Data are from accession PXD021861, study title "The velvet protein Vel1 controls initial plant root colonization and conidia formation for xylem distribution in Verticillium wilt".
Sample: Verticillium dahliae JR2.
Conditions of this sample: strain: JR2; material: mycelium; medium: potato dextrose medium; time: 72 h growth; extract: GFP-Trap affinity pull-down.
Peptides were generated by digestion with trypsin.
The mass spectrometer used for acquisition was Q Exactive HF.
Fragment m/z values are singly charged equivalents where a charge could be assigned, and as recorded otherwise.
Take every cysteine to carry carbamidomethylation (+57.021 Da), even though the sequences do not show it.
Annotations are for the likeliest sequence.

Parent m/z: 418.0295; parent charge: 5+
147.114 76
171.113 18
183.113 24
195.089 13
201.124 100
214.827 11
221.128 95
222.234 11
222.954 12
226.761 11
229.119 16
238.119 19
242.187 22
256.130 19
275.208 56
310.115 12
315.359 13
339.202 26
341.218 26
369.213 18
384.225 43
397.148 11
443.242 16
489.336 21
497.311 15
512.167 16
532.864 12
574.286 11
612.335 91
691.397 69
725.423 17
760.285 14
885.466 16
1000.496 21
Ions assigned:
ion	m/z
y_1	147.11
y_2	275.21
y_4	489.34
y_6	691.40
y_8	885.47
y_8++	443.24
y_9	1000.50
y_10++	574.29
b_2	229.12
b_7	725.42
a_2	201.12
internal GL	171.11
internal GH	195.09
internal PTG-H2O	238.12
internal LK	242.19
internal PTG	256.13
internal DGH	310.12
internal PTGL	369.21
internal KPTG	384.23
internal DGHS	397.15
Proposed peptide: LDLKPTGLTFDGHSDTLKK
Estimated confidence: 0.99
Mods: none; Formula: C93H152N24O30; Species: Verticillium dahliae; Precursor neutral mass: 2085.111 Da; Residues whose order the peaks leave open: L1-D2, L3-G7, L8-T9, G12-H13, S14-D15, T16-L17